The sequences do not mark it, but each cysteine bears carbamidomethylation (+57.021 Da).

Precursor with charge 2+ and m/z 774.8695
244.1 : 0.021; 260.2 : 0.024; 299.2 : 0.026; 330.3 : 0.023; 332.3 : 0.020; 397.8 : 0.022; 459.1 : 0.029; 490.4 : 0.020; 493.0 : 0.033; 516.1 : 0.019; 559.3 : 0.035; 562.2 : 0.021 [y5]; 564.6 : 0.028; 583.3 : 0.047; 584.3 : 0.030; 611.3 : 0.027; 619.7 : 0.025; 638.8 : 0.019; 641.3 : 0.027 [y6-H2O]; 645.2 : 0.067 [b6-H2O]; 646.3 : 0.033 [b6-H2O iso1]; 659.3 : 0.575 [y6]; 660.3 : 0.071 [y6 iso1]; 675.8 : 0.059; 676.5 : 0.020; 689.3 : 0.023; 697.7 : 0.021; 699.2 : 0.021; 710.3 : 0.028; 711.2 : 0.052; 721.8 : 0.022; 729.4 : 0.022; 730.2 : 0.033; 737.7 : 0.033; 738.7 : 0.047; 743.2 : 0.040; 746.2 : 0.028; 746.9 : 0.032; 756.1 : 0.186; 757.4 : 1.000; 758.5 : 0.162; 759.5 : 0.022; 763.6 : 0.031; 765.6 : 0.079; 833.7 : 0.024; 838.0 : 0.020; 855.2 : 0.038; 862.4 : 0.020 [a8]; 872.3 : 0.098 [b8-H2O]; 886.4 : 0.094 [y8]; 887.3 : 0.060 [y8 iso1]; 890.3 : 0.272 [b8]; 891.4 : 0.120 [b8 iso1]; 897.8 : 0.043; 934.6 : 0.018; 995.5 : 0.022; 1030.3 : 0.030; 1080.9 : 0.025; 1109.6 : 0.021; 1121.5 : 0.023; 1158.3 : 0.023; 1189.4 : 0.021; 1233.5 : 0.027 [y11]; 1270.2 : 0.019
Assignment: GEEM[Oxidation]TVQVPGTQTR (prob. 99%)
Mods: oxidation on M4
Elemental formula: C62H105N19O25S
Precursor mass error: -0.3 ppm
Share of listed intensity explained: 35%
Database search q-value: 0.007
Species: Ceratopteris richardii
Precursor neutral mass: 1547.724 Da
Residues whose order the peaks leave open: G1-E3, M4-V6, Q7-V8, G10-R14

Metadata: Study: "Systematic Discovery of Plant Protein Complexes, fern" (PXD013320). The sample under study is from Ceratopteris richardii. Digested with trypsin. Mass spectrometer: Orbitrap Fusion. Fragments were measured at unit resolution, so match them within 0.5 m/z.